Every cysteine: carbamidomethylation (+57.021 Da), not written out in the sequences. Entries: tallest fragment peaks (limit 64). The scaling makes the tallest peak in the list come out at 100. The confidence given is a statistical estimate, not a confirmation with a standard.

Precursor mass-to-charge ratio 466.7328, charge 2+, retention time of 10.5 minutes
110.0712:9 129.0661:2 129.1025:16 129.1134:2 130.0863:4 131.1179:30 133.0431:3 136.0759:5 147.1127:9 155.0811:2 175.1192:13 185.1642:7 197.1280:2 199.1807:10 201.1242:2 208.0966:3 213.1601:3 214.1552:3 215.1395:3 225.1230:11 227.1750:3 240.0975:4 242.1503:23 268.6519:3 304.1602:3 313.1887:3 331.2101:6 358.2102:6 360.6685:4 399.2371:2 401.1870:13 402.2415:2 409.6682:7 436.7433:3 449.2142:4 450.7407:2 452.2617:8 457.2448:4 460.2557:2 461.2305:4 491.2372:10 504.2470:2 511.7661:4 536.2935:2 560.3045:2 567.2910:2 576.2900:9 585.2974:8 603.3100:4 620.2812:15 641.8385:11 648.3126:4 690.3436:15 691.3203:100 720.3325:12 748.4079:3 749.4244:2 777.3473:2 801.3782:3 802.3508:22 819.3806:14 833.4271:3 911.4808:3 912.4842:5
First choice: LQAECGVR
Reliability: 90%
Could also be: nothing close
Theoretical neutral mass: 931.4546 Da
Precursor mass error: -3.8 ppm
Share of listed intensity explained: 48%
Cleavages seen: 6 of 7
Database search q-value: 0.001
Measured neutral mass: 931.451 Da
Order not shown by the fragments: G6-V7
Peak identities: y1 at 175.1192, y3 at 331.2101, y4 at 491.2372, y5 at 620.2812, y6 at 691.3203, y7 at 819.3806, b2 at 242.1503, b3 at 313.1887, y7-H2O at 801.3782, y7-NH3 at 802.3508, y7-H2O^2 at 401.1870, b2-NH3 at 225.1230, a2 at 214.1552, immonium R at 129.1134, immonium C(cam) at 133.0431

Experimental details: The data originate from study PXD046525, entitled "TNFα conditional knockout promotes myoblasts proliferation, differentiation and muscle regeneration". The sample analysed here came from Mus musculus. Sample conditions: material: primary myoblasts; genotype: floxed control (Tnf flox); time: 2 days differentiation; extract: nuclear protein fraction. Cleaved with trypsin. Setup: Orbitrap Exploris 480, HCD.